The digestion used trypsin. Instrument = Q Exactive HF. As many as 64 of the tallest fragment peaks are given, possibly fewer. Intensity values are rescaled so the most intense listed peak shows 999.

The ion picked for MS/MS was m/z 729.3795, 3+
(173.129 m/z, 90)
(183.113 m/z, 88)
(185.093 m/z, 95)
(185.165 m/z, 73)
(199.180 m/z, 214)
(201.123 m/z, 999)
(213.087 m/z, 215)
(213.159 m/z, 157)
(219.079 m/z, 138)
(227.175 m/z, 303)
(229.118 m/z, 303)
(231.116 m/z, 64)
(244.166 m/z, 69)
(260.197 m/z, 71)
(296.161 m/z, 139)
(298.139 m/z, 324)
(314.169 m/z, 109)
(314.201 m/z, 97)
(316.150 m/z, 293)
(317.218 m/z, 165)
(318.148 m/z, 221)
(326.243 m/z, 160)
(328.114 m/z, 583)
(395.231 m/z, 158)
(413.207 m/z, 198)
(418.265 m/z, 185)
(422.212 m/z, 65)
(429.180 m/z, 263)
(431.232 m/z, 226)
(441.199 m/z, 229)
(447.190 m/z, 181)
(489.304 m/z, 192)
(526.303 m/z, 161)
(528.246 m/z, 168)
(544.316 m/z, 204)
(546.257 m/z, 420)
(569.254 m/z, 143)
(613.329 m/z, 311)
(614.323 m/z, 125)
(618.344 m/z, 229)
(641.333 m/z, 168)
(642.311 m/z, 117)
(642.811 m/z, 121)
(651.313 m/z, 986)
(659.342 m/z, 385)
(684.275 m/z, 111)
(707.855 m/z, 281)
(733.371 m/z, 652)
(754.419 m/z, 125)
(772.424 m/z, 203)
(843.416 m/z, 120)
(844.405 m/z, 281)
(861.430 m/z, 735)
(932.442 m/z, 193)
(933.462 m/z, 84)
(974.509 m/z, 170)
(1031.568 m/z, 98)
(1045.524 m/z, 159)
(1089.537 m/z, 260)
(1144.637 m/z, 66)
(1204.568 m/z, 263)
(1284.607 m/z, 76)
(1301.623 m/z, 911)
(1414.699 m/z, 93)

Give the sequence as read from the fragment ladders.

Precursor m/z = 729.3795, charge = 3+, neutral mass = 2185.117 Da.

y series, C-terminal residue first, counted from water plus a proton (19.018):
y2 260.197: +241.179 = a gap (could be K + L/I, in either order)
y3 317.218: +57.021 = G
y4 418.265: +101.047 = T
y5 489.304: +71.039 = A
y6 618.344: +129.040 = E
y7 733.371: +115.027 = D
y8 861.430: +128.059 = Q
y9 974.509: +113.079 = L/I
y10 1089.537: +115.028 = D
y11 1204.568: +115.031 = D
y12 1301.623: +97.055 = P
y13 1414.699: +113.076 = L/I
MH+ - last y ion: 771.42 = a gap that this step does not resolve

The b ladder begins at 1.007 (a proton) and is read from the N-terminus:
b2 229.118: +228.111 = a gap (could be D + L/I, or E + V, or M + P, in either order)
b3 316.150: +87.032 = S
b4 447.190: +131.040 = M
b5 546.257: +99.067 = V
b6 659.342: +113.085 = L/I
b7 772.424: +113.082 = L/I

Sequence with mass gaps: [228.111 Da]SMVLLLPDDLQDEATG[241.179 Da]. L is written for L/I.

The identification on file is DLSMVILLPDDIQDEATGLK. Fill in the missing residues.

The gap of 228.111 is DL, calculated 228.111.
The gap of 241.179 is LK, calculated 241.179.
Total: 2185.119 Da calculated, 2185.117 Da from the precursor.

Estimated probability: 99%
Peaks accounted for:
mz,ion
185.093,int PD-CO
185.165,int VI-CO
199.180,int IL-CO
201.123,a2
213.087,int PD
213.159,int VI
219.079,int SM
227.175,int IL
229.118,b2
231.116,int MV
260.197,y2
298.139,b3-H2O
316.150,b3
317.218,y3
318.148,int SMV
326.243,int VIL
328.114,int PDD
418.265,y4
422.212,y8-H2O++
429.180,b4-H2O
431.232,int LSMV
441.199,int LPDD
447.190,b4
489.304,y5
528.246,b5-H2O
546.257,b5
569.254,int PDDIQ
618.344,y6
641.333,b6-H2O
642.311,y12-H2O++
642.811,y12-H2O++ 13C
651.313,y12++
659.342,b6
707.855,y13++
733.371,y7
754.419,b7-H2O
772.424,b7
843.416,y8-H2O
844.405,y8-NH3
861.430,y8
974.509,y9
1089.537,y10
1204.568,y11
1301.623,y12
1414.699,y13